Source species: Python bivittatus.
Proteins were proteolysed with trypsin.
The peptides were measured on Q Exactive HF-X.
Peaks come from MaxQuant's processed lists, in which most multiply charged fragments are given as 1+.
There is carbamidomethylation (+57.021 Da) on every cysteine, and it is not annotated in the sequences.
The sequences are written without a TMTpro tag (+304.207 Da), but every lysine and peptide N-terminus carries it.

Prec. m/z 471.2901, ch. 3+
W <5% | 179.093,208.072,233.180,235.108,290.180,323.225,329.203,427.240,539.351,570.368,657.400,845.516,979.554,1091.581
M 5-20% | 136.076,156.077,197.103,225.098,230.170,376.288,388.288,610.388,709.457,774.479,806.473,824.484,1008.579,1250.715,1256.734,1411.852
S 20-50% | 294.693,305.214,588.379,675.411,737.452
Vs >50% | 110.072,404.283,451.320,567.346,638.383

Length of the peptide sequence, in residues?
Number of residues: 7.

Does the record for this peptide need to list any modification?
Modifications to report: none.

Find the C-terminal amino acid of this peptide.
Lysine (K).

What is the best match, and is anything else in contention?
1. VYAVSHK	99%

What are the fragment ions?
110.072: immonium H, 136.076: immonium Y, 197.103: int. SH-CO, 225.098: int. SH, 235.108: int. YA, 294.693: y2++, 305.214: cleaved tag, 329.203: y3-H2O++, 376.288: a1+, 404.283: b1+, 451.320: y1+, 539.351: a2+, 567.346: b2+, 570.368: y2-H2O+, 588.379: y2+, 610.388: a3+, 638.383: b3+, 657.400: y3-H2O+, 675.411: y3+, 709.457: a4+, 737.452: b4+, 774.479: y4+, 806.473: b5-H2O+, 824.484: b5+, 845.516: y5+, 1008.579: y6+, 1411.852: precursor+

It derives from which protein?
MICOS complex subunit (APOOL, A0A9F2R287), residues 167 to 173.

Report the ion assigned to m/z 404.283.
That peak, m/z 404.283, is b1+: the first residue (V), charge 1+.